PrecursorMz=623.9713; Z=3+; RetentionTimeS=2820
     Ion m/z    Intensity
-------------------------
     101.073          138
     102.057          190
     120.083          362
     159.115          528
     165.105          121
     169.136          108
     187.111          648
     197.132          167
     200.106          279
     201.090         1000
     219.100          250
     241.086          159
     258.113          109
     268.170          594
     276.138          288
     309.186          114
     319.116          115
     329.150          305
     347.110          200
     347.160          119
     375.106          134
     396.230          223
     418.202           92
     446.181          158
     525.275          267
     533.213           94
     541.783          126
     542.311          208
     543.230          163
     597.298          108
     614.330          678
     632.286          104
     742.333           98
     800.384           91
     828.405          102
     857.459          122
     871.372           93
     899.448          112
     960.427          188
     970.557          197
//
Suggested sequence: unknown
Observed mass: 1868.892 Da

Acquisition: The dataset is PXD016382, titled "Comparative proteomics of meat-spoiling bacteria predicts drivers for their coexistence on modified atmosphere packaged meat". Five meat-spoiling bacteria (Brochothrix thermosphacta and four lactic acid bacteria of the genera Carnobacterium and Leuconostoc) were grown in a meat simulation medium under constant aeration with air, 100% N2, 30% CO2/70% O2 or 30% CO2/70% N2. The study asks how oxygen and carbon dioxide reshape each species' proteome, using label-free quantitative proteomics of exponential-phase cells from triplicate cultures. Protein digestion was performed with trypsin. The measurements used Q Exactive HF-X as the mass spectrometer and HCD for fragmentation.